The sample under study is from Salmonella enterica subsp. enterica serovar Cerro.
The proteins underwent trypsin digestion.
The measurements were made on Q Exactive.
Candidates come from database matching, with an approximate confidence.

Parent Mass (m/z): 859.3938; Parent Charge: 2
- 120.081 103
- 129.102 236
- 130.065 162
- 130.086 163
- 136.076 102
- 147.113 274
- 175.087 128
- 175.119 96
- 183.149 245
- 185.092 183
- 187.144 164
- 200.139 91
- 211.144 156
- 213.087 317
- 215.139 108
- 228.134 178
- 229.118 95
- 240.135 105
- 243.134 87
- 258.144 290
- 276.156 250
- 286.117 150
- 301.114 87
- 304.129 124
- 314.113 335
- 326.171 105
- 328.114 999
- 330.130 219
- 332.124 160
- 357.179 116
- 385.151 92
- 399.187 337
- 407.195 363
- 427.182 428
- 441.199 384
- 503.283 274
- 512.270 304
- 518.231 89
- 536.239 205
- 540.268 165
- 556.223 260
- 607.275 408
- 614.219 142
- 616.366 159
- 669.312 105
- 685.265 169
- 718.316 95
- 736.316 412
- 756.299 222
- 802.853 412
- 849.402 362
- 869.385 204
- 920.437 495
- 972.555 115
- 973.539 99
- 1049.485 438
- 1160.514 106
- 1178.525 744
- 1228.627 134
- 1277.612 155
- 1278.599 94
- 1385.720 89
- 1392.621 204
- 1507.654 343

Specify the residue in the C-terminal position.
Lysine, K.

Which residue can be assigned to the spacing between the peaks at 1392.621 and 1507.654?
Delta = 115.033; match: aspartate (D) (residue mass 115.027).

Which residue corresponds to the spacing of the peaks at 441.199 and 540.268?
The difference is 99.069, which corresponds to valine (V), residue mass 99.068.

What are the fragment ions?
147.113 [y1+] | 276.156 [y2+] | 407.195 [y3+] | 536.239 [y4+] | 607.275 [y5+] | 736.316 [y6+] | 849.402 [y7+] | 920.437 [y8+] | 1049.485 [y9+] | 1178.525 [y10+] | 1392.621 [y12+] | 1507.654 [y13+] | 802.853 [y14++] | 211.144 [b2+] | 326.171 [b3+] | 441.199 [b4+] | 540.268 [b5+] | 669.312 [b6+] | 869.385 [b8+] | 129.102 [y1-H2O+] | 130.086 [y1-NH3+] | 258.144 [y2-H2O+] | 518.231 [y4-H2O+] | 718.316 [y6-H2O+] | 1160.514 [y10-H2O+] | 183.149 [a2+] | 512.270 [a5+] | 185.092 [int(PD-CO)] | 213.087 [int(PD)] | 215.139 [int(IE-CO)] | 229.118 [int(VE)] | 243.134 [int(IE)] | 328.114 [int(PDD)] | 330.130 [int(DDV)] | 427.182 [int(PDDV)] | 556.223 [int(PDDVE)] | 685.265 [int(PDDVEE)]

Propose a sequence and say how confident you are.
LPDDVEEAIEAEMEK, confident

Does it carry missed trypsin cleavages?
None were missed.

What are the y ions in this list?
y1, y2, y3, y4, y5, y6, y7, y8, y9, y10, y12, y13 and y14.

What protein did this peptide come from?
Phosphoglucosamine mutase (glmM, Q7CPP9, Salmonella typhimurium), residues 121 to 135 (shared; other genes: 1).